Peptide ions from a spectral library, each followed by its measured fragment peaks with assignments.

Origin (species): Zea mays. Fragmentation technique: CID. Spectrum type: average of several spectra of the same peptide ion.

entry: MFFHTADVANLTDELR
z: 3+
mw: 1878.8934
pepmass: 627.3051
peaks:
279.118 7
381.202 8
417.238 7 (y3)
426.175 4 (b3)
472.321 11
475.155 4
532.264 42 (y4)
572.232 8
600.377 11
601.371 13
610.316 6
621.613 10 (precursor-NH3^3)
621.965 5
623.292 6
633.310 100 (y5)
666.304 6 (b12-NH3^2)
710.339 8
711.352 7
715.398 34
716.400 36
719.305 16
732.355 5
742.331 6
746.394 26 (y6)
758.335 24
759.352 13
786.449 6
801.351 13
844.404 9
850.341 45 (b7)
860.437 43 (y7)
862.452 24
863.468 45
873.364 10
949.416 40 (b8)
963.519 22
964.517 26
998.466 6
1020.445 24 (b9)
1134.486 15 (b10)
Conf.: 0.99

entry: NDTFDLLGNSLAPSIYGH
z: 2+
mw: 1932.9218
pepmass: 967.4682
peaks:
331.117 10 (b3)
376.161 13 (y3)
432.210 5
478.186 8 (b4)
575.203 5 (b5-H2O)
576.189 7 (b5-NH3)
576.263 5 (y5)
593.213 34 (b5)
673.324 100 (y6)
678.301 10 (a6)
679.318 6
688.282 19 (b6-H2O)
706.296 32 (b6)
735.887 27
744.358 57 (y7)
784.344 6
791.385 8 (a7)
801.365 9 (b7-H2O)
802.360 25 (b7-NH3)
802.890 5
803.352 12 (b7-NH3 M+1)
809.416 9
819.378 35 (b7)
857.440 11 (y8)
858.447 16
875.911 16
944.471 20 (y9)
958.951 30 (precursor-NH3^2)
963.503 8
969.175 8
969.418 7
990.451 9 (b9)
1058.515 15 (y10)
1077.468 6 (b10)
1115.535 54 (y11)
1121.588 5
1173.557 8
1228.610 14 (y12)
1229.626 22
1261.596 15 (b12)
Conf.: 0.99